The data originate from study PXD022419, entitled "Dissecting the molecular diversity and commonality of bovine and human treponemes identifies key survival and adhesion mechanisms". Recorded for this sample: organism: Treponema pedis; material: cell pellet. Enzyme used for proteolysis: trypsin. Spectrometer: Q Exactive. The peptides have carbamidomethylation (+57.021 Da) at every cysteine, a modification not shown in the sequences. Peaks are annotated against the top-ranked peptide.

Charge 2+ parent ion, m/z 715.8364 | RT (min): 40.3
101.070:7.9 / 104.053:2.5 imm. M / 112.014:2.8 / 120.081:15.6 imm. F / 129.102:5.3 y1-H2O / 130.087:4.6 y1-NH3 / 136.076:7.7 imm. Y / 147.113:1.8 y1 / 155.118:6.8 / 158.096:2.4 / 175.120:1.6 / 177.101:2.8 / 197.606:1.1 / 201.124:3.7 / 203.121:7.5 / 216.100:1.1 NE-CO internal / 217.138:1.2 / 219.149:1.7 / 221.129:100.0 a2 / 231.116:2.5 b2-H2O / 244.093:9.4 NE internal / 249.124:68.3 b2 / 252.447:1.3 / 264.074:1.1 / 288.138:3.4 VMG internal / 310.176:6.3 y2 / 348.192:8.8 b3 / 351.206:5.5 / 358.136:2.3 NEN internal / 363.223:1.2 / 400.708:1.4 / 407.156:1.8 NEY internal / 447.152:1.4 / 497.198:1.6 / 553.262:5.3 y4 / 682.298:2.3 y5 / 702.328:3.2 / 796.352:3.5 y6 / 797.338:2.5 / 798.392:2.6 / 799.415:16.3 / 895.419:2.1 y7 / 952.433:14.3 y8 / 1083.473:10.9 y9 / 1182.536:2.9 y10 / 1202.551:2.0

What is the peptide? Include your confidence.
TFVMGVNENEYK
Match probability: 0.99